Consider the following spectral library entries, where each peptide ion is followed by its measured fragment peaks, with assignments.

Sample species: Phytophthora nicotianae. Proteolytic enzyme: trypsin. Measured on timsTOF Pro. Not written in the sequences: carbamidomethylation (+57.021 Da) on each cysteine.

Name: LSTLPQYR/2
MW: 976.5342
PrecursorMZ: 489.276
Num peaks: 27
266.1520 3
282.1510 8 y4^2+
284.1640 10 b3-18
321.1740 1
387.2610 2
414.7250 1
446.2760 3
466.2440 6 y3
528.2840 1
529.2290 1
546.2720 8 y4-17
563.2970 100 y4
593.3470 7
594.3430 2
676.3770 23 y5
733.4070 1
759.4220 4 y6-18
767.3920 4
768.4070 1
777.4290 50 y6
786.4100 1 b7-17
828.4380 11
846.4470 6 y7-18
848.5060 1
864.4610 53 y7
874.4490 4
1319.6949 2
Match confidence: secure

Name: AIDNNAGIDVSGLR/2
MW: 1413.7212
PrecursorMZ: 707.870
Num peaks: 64
300.1600 3 b3
416.1680 2
425.1690 3
432.2560 11 y4
469.1660 4
483.2210 3
486.2000 6
494.1930 4
501.2260 2
508.1860 3
511.2160 6 b5-17
528.2420 9 b5
531.3390 10
550.2210 3
554.2590 2
558.2880 2 y11^2+
565.2230 6
568.2400 4
571.2810 2 a6
582.2550 8 b6-17
598.7880 4
599.2820 19 b6
607.2930 9 y12-17^2+
614.6310 2
615.8090 9 y12^2+
617.2540 2
622.2610 2
627.0420 3
639.2840 7 b7-17
646.3560 43 y6
656.3000 7 b7
673.3710 5
675.8250 3
689.8850 4
692.3210 2
698.8700 5 prec-18^2+
705.3950 3
724.3700 2
741.3790 3
751.3840 3 b8-18
753.3610 8
759.4380 18 y7
769.3850 6 b8
775.3500 2
795.2870 3
816.4620 80 y8
834.3940 3
880.3810 2
884.4250 7 b9
887.4990 42 y9
943.4440 2
966.7430 2
967.4550 5
1001.5400 8 y10
1003.5510 4
1115.5811 6 y11
1230.6190 31 y12
1240.5480 4
1372.5250 4
1379.6970 11
1395.7290 14
1397.7080 22
1398.7111 27
1414.7310 100 prec
Match confidence: secure